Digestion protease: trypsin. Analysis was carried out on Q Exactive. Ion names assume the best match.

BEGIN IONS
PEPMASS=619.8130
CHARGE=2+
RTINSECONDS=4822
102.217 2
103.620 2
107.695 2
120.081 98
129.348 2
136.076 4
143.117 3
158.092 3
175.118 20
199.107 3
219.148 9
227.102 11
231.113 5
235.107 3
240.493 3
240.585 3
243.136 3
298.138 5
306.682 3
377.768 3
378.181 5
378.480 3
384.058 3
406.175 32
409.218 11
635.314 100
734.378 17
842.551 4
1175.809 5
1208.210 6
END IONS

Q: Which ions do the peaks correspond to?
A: 120.081: Imm-F | 136.076: Imm-Y | 158.092: y1-NH3 | 175.118: y1 | 199.107: int. PE-CO | 227.102: int. PE | 231.113: a2 | 235.107: int. AY | 298.138: int. PEA | 378.181: a3 | 406.175: b3 | 409.218: y3 | 635.314: y5 | 734.378: y6

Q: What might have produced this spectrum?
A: (pyro)-QFFVVPEAYR
Reliability: confident, 99%
Runners-up: nothing close

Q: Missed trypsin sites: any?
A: Missed sites: 0.